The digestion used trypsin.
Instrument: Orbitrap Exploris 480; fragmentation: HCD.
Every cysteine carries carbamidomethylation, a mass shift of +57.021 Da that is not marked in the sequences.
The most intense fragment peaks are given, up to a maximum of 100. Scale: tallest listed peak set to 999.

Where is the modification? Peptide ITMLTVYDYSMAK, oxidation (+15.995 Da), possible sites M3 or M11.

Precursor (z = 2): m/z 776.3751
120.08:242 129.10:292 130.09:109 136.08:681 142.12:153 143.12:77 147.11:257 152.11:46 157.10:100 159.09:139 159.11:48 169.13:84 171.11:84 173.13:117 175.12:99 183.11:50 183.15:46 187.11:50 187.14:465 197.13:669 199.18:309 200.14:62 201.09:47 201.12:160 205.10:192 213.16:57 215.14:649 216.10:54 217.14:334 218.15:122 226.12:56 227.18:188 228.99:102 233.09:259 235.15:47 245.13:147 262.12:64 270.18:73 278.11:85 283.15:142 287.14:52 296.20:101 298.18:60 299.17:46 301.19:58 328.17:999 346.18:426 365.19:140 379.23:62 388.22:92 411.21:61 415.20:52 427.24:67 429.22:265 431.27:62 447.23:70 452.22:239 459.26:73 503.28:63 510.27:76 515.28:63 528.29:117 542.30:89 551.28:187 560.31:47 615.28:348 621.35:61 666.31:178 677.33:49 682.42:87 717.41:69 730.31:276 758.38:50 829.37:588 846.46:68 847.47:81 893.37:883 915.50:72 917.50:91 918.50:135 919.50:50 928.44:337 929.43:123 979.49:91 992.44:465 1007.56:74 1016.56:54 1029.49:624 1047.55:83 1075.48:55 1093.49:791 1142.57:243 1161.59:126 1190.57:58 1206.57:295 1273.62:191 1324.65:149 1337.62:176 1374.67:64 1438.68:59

There is a fit between y7 at 893.37, y8 at 992.44 and y9 at 1093.49 and M11, and none between y7 at 893.37, y8 at 992.44 and y9 at 1093.49 and M3. The modification resides on M11; written in full, ITMLTVYDYSM[+15.9949]AK.

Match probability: 99%
Fragment assignments: 129.10 [y1-H2O], 130.09 [y1-NH3], 136.08 [Y immonium], 147.11 [y1], 187.14 [a2], 197.13 [b2-H2O], 200.14 [y2-H2O], 201.12 [y2-NH3], 205.10 [int. TM-CO], 215.14 [b2], 217.14 [int. ML-CO], 218.15 [y2], 233.09 [int. TM], 245.13 [int. ML], 301.19 [y3-CH4SO], 328.17 [b3-H2O], 346.18 [b3], 365.19 [y3], 388.22 [y4-CH4SO], 431.27 [a4], 447.23 [int. TMLT], 452.22 [y4], 459.26 [b4], 542.30 [b5-H2O], 551.28 [y5-CH4SO], 560.31 [b5], 615.28 [y5], 666.31 [y6-CH4SO], 730.31 [y6], 829.37 [y7-CH4SO], 893.37 [y7], 928.44 [y8-CH4SO], 992.44 [y8], 1029.49 [y9-CH4SO], 1075.48 [y9-H2O], 1093.49 [y9], 1142.57 [y10-CH4SO], 1206.57 [y10], 1273.62 [y11-CH4SO], 1337.62 [y11], 1374.67 [y12-CH4SO], 1438.68 [y12]